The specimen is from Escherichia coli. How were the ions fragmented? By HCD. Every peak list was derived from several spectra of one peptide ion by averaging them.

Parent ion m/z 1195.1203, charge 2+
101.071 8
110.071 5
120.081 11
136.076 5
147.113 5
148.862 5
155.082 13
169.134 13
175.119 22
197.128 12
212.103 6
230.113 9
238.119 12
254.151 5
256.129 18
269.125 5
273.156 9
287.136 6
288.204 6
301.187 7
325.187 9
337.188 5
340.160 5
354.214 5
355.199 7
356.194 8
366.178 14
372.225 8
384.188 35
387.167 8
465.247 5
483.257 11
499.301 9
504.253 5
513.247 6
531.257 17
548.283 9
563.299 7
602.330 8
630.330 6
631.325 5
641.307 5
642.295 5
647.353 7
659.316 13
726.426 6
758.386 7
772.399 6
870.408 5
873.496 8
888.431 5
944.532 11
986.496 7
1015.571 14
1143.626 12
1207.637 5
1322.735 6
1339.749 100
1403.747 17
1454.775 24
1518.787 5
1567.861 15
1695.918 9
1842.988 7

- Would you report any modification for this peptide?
  Yes. Present: oxidation on M20.

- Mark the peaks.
  101.071 immonium Q; 120.081 immonium F; 169.134 a2; 175.119 y1; 197.128 b2; 238.119 int(PGT-H2O); 254.151 b3; 256.129 int(PGT); 269.125 int(GTQ-H2O); 287.136 int(GTQ); 288.204 y2; 325.187 int(PVQ); 337.188 b4-H2O; 355.199 b4; 356.194 int(NIGA); 384.188 int(PGTQ); 465.247 b5-H2O; 483.257 b5; 499.301 y5-CH4SO; 504.253 int(FQLD); 531.257 int(PGTQF); 563.299 y5; 602.330 a6; 630.330 b6; 631.325 b6 iso1; 659.316 int(PGTQFQ); 726.426 y7-CH4SO; 758.386 b7; 873.496 y8-CH4SO; 944.532 y9-CH4SO; 986.496 b9; 1015.571 y10-CH4SO; 1143.626 y11-CH4SO; 1207.637 y11; 1339.749 y13-CH4SO; 1403.747 y13; 1454.775 y14-CH4SO; 1518.787 y14; 1567.861 y15-CH4SO; 1695.918 y16-CH4SO; 1842.988 y17-CH4SO

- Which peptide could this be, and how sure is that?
  VPGTQFQLDPVQAAFNIGAM(ox)IR (99%)

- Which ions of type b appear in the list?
  b2, b3, b4, b5, b6, b7 and b9.

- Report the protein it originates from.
  2-methylcitrate dehydratase (prpD, P77243), residues 76 to 97.

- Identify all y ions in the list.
  y1, y2, y5, y11, y13 and y14.